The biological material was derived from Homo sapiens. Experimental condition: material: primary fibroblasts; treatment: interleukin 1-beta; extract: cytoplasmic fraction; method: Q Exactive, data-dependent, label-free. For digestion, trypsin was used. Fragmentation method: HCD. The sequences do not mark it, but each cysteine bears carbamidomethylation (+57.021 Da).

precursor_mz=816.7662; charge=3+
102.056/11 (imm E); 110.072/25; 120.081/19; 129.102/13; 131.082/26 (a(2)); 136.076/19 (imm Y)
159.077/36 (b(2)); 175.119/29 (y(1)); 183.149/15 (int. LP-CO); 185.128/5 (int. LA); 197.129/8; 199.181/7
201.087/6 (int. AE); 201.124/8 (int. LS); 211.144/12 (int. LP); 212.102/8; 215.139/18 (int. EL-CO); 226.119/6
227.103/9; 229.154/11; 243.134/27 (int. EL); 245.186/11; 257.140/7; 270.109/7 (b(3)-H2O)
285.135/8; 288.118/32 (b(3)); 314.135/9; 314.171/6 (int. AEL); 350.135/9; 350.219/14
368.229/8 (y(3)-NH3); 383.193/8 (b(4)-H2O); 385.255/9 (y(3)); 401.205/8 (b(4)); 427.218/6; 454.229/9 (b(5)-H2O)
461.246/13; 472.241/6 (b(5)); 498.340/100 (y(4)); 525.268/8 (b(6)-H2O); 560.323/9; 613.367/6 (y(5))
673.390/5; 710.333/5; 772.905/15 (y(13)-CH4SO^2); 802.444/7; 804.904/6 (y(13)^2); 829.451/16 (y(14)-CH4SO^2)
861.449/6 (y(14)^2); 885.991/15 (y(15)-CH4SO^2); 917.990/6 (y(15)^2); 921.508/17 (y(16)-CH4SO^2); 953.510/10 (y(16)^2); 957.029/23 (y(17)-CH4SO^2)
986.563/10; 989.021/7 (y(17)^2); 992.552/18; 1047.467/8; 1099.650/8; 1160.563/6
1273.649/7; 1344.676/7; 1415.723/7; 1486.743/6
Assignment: SAELAAALLSIYM(+15.99)ERAEDLPLR - 99%
Mods: oxidation on M13
Chemical formula: C107H178N28O35S
Intensity explained: 65%
Protein's organism: Homo sapiens
Precursor neutral mass: 2447.277 Da